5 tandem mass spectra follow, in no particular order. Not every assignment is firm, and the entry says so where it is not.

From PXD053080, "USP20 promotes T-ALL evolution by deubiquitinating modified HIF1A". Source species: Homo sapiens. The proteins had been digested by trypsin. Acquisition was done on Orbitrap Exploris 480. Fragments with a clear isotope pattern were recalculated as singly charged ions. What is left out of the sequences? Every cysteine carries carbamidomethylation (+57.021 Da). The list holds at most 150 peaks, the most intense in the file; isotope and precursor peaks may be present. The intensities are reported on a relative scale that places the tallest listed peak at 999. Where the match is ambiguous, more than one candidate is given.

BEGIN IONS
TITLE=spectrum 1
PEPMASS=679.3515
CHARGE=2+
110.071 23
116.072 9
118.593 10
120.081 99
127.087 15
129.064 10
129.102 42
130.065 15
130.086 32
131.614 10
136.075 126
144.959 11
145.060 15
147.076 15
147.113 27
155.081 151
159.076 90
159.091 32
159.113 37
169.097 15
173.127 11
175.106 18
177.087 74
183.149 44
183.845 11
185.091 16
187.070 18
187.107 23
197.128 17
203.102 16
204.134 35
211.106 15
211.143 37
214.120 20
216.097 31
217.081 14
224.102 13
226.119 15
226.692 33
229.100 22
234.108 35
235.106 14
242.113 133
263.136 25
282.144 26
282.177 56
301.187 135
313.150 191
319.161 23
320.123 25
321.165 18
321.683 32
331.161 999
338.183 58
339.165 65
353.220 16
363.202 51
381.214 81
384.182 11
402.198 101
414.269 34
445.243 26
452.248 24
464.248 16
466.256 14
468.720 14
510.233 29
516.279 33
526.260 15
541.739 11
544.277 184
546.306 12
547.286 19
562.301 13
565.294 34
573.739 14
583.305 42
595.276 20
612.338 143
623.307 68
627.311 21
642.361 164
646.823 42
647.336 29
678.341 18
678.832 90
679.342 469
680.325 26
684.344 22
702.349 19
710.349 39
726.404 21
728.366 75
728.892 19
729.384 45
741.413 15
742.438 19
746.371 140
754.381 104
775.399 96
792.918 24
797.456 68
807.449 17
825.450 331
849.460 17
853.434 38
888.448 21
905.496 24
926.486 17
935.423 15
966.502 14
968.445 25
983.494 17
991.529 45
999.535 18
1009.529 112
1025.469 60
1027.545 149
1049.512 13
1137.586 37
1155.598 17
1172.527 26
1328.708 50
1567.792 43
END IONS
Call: TTPPSVYPLAPGSA, 99%
Interpreted peaks:
mz,ion
127.087,internal PG-CO
136.075,immonium Y
145.060,internal GS
155.081,internal PG
159.076,y2-H2O
159.113,internal SV-CO
169.097,internal AP
175.106,a2
177.087,y2
183.149,internal PL-CO
185.091,b2-H2O
187.107,internal SV
203.102,b2
211.143,internal PL
216.097,y3-H2O
224.102,internal PGS-H2O
226.119,internal APG
234.108,y3
242.113,internal PGS
282.144,b3-H2O
313.150,y4-H2O
331.161,y4
381.214,internal PPSV
402.198,y5
445.243,internal YPLA
544.277,internal PPSVY
565.294,b6-H2O
583.305,b6
612.338,y7
728.366,b7-H2O
746.371,b7
775.399,y8
1009.529,b10-H2O
1027.545,b10
1137.586,y12-H2O
1155.598,y12

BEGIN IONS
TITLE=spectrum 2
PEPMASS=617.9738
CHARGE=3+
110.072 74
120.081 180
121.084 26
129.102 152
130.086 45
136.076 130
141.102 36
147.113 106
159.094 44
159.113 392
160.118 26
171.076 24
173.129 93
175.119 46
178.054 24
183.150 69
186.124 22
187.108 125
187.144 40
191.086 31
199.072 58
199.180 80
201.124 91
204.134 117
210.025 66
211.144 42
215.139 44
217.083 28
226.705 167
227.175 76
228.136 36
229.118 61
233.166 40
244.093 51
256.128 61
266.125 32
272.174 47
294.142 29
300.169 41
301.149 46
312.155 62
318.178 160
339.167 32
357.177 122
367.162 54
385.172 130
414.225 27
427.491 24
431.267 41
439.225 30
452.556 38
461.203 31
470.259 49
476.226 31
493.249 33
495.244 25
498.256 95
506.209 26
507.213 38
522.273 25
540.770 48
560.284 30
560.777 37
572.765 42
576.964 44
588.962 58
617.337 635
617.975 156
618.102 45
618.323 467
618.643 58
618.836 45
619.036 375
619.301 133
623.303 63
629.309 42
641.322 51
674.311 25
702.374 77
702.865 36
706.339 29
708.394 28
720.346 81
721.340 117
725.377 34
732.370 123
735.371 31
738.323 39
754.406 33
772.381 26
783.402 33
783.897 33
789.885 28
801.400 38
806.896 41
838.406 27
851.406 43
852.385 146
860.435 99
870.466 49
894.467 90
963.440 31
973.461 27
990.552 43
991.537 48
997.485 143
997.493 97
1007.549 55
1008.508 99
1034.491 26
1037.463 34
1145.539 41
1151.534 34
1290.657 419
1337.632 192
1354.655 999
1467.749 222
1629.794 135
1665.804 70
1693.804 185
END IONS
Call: SVSE(-h2o)LPIM(ox)HQDWLNGK, 75% / SVS(-h2o)ELPIM(ox)HQDWLNGK, 15%
Interpreted peaks for the first candidate:
mz,ion
110.072,immonium H
129.102,y1-H2O
130.086,y1-NH3
147.113,y1
159.094,immonium W
159.113,a2
160.118,a2 13C
171.076,internal SE(-h2o)-CO
183.150,internal LP-CO
186.124,y2-H2O
187.108,b2
199.072,internal SE(-h2o)
204.134,y2
211.144,internal LP
228.136,internal LN
244.093,internal QD
256.128,b3-H2O
266.125,internal HQ
300.169,y3-H2O
301.149,y3-NH3
312.155,internal SE(-h2o)L
318.178,y3
357.177,a4
367.162,b4-H2O
385.172,b4
431.267,y4
470.259,a5
498.256,b5
560.777,b10^2
572.765,y9^2
588.962,y15^3
617.975,parent^3
629.309,y10^2
708.394,b7
725.377,y12-H2O^2
732.370,y6
738.323,internal PIM(ox)HQD
789.885,y13^2
860.435,y7
997.485,y8
1290.657,y11-CH4SO
1337.632,y11-NH3
1354.655,y11
1467.749,y12
1665.804,y14

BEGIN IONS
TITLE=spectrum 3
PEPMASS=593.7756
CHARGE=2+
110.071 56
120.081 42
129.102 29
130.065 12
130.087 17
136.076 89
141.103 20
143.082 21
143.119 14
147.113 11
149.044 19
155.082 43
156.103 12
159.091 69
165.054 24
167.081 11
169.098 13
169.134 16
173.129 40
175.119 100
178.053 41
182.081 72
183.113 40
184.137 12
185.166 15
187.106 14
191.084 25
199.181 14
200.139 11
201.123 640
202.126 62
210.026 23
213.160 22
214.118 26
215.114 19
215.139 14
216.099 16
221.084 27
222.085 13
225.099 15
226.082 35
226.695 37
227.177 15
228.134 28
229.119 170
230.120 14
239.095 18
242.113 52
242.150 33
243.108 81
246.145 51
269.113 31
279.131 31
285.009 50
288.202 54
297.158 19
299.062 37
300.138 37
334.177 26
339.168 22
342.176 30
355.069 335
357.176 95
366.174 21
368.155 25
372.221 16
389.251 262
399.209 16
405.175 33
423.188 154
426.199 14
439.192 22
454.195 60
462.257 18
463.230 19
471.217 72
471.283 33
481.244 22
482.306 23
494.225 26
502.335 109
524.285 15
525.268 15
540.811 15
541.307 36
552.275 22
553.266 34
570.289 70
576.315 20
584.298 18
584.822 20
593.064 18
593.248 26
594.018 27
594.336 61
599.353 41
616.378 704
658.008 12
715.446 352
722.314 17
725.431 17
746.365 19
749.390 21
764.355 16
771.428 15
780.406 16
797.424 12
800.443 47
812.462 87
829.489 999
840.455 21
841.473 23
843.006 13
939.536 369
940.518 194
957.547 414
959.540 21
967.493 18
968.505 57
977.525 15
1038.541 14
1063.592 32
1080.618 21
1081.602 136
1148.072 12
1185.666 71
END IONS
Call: VTYTPMAPGSY, 99%
Interpreted peaks:
mz,ion
136.076,immonium Y
173.129,a2
182.081,y1
183.113,b2-H2O
201.123,b2
202.126,b2 13C
269.113,y2
405.175,y4-H2O
423.188,y4
494.225,y5
722.314,y7
764.355,b7

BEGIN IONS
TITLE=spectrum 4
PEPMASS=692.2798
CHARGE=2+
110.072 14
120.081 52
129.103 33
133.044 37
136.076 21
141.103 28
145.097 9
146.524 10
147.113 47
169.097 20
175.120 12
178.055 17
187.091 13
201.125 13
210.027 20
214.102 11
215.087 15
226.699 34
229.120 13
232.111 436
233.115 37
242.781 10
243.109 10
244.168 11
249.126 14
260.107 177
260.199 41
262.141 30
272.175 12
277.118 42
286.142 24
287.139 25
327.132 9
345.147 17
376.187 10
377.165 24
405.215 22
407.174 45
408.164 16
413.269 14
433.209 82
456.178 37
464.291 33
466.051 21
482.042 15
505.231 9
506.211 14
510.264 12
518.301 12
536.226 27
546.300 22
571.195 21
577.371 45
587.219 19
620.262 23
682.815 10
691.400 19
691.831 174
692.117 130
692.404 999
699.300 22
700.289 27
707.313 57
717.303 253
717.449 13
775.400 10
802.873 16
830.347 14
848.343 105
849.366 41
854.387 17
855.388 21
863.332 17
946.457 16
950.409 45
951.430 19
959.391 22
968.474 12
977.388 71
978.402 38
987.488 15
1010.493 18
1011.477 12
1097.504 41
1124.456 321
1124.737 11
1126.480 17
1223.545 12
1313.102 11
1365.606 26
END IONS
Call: CVFEMPNEN(deam)DK, 90% / CVFEMPN(deam)ENDK, 10%
Interpreted peaks for the first candidate:
mz,ion
120.081,immonium F
129.103,y1-H2O
133.044,a1
147.113,y1
232.111,a2
233.115,a2 13C
249.126,internal FE-CO
260.107,b2
262.141,y2
277.118,internal FE
376.187,internal VFE
377.165,y3
407.174,b3
506.211,y4
536.226,b4
571.195,internal PNEN(deam)D
620.262,y5
699.300,y6-H2O
700.289,y6-NH3
717.303,y6
830.347,y7-H2O
848.343,y7
959.391,y8-H2O
977.388,y8
1124.456,y9
1223.545,y10

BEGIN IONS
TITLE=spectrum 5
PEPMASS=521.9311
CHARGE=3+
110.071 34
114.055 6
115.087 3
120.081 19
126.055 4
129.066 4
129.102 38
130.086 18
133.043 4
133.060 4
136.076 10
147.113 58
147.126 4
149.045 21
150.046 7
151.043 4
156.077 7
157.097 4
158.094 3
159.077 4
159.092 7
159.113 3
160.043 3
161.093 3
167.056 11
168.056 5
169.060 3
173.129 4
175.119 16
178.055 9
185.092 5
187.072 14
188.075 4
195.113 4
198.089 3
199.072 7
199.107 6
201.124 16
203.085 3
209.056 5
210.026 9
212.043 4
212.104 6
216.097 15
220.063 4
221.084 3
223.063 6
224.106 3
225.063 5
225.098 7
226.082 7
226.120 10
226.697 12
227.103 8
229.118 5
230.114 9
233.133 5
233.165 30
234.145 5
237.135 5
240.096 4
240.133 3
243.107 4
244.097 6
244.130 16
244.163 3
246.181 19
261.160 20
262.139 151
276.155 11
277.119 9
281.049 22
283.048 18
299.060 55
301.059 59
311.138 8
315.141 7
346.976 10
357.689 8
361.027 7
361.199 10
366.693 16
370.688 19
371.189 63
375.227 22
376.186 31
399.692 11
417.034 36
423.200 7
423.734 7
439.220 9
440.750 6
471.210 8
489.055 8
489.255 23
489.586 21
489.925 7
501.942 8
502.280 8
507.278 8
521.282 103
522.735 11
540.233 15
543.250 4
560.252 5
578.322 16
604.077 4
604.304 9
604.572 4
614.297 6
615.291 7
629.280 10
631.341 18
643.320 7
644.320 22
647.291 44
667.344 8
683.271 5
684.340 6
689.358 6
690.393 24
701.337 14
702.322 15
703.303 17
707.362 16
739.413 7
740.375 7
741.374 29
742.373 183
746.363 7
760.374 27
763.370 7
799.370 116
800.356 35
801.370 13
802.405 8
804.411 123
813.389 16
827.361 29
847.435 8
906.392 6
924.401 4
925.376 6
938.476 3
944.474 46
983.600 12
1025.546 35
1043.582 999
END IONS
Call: GEHVHSLPEASVSSK, 90%
Interpreted peaks:
mz,ion
110.071,immonium H
129.102,y1-H2O
130.086,y1-NH3
147.113,y1
159.077,a2
161.093,y3^2
187.072,b2
188.075,b2 13C
212.104,b4^2
234.145,y2
315.141,b6-H2O^2
423.200,b4
507.278,y5
629.280,b6-H2O
647.291,b6
689.358,y13^2
707.362,y7
760.374,b7
804.411,y8